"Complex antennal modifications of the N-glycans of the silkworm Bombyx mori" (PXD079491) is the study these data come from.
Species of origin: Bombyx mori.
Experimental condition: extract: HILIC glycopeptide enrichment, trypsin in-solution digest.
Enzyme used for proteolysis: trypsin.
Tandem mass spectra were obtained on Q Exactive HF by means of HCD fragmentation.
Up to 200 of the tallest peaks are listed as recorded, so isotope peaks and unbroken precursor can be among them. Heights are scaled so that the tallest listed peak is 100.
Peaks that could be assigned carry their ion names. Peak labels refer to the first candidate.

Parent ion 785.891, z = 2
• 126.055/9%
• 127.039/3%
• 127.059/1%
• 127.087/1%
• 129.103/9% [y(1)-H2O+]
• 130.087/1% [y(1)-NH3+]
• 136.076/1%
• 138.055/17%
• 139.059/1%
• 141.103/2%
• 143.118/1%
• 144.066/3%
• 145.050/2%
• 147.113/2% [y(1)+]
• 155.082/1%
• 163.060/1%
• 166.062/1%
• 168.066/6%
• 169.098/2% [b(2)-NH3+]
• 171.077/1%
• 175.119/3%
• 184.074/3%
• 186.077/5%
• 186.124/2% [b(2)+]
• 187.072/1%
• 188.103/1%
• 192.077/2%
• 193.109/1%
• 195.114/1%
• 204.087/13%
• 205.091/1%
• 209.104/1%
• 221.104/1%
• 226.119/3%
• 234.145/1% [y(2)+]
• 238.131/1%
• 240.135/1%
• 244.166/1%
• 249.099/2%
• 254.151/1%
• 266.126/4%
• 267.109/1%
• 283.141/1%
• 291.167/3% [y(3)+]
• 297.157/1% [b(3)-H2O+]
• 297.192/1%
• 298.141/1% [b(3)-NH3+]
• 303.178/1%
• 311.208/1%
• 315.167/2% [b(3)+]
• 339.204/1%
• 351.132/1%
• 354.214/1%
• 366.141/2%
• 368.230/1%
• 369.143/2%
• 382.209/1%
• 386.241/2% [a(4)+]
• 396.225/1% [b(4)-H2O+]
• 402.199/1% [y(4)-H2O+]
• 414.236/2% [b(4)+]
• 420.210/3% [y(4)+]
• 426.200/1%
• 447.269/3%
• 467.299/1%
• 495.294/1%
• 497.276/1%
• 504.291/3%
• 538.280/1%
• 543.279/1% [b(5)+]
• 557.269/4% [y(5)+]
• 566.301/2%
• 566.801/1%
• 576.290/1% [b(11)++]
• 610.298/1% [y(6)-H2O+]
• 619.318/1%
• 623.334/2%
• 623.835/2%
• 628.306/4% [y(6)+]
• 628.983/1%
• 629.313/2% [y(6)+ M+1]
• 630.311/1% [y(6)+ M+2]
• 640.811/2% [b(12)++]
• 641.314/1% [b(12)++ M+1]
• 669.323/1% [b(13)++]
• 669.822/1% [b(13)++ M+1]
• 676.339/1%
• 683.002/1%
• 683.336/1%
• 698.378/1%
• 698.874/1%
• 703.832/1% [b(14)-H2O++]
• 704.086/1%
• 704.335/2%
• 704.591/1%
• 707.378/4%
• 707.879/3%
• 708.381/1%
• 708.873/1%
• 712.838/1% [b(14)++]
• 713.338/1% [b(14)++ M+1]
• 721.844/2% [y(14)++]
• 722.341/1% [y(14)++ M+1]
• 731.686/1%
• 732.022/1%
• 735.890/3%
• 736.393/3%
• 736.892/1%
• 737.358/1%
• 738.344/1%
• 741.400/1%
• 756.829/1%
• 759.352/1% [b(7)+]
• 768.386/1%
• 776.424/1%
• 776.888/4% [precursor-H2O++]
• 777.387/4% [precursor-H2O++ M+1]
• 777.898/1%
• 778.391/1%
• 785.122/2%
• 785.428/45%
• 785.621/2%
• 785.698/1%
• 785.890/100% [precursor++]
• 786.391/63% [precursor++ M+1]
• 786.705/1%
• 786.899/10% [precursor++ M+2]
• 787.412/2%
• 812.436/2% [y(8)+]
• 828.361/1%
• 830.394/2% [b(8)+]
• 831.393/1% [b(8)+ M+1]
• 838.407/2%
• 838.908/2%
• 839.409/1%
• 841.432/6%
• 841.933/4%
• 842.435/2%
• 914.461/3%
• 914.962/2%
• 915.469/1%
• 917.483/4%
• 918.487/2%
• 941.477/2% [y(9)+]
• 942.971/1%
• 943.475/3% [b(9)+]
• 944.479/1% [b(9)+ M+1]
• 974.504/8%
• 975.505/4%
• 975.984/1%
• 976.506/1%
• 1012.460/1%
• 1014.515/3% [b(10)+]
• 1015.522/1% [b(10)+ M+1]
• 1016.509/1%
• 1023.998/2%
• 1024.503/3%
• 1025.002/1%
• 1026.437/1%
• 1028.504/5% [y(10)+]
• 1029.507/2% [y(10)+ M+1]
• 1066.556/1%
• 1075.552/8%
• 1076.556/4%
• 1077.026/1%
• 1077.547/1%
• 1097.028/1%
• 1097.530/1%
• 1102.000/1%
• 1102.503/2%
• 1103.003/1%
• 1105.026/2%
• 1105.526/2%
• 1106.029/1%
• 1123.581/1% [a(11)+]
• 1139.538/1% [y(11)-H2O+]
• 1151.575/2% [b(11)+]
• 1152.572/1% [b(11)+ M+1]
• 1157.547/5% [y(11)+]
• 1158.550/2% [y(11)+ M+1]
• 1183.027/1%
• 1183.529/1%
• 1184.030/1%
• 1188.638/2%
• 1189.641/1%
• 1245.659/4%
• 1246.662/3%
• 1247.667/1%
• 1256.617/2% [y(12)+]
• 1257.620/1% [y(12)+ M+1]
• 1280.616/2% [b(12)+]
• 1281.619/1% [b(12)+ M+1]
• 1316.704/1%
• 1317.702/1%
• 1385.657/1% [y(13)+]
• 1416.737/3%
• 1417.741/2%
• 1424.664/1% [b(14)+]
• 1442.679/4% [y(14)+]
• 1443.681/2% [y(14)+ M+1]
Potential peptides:
1. KGEVESEAIAHEGSK, very high
Chemical formula: C65H107N19O26; Calculated mass: 1569.7635 Da; Intensity explained: 48%